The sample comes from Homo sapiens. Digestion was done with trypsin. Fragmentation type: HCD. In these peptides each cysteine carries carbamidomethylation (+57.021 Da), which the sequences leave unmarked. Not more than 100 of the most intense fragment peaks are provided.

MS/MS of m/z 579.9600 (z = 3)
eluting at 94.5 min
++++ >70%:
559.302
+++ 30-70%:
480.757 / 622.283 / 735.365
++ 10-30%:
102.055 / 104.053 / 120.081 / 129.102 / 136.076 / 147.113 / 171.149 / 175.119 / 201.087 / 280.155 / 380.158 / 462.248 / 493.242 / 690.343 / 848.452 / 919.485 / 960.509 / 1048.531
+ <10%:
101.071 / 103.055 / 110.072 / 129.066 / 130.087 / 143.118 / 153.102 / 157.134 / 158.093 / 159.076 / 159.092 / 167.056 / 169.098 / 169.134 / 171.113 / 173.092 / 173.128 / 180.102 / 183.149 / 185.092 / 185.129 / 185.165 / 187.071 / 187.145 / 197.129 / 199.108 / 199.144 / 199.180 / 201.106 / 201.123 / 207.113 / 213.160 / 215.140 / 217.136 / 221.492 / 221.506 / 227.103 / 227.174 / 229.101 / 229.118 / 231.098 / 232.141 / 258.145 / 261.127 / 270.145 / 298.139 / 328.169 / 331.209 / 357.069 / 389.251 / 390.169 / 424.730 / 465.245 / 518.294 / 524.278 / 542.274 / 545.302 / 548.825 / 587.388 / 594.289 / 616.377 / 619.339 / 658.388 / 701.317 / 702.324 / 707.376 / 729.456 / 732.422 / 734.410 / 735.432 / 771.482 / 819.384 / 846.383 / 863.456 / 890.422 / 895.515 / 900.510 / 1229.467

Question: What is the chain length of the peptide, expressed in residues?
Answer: 15 residues.

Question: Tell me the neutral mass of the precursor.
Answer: From (m/z − 1.00728) × 3 we get 1736.858 Da.

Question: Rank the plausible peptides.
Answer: [+42.0106]-AEHLELLAEMPMVGR
Est. probability: 99%

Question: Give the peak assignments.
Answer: y1 175.119, y2 232.141, y3 331.209, y4 462.248, y5 559.302, y5++ 280.155, y6 690.343, y7 819.384, y8 890.422, b3 380.158, b4 493.242, b5 622.283, b6 735.365, b7 848.452, b7++ 424.730, b8 919.485, b9 1048.531, y1-NH3 158.093, y5-NH3 542.274, a4 465.245, a5 594.289, a6 707.376, int. LA-CO 157.134, int. AE-CO 173.092, int. LA 185.129, int. LL-CO 199.180, int. AE 201.087, int. MP-CO 201.106, int. LL 227.174, int. MP 229.101, int. PMV 328.169, E immonium 102.055, M immonium 104.053, H immonium 110.072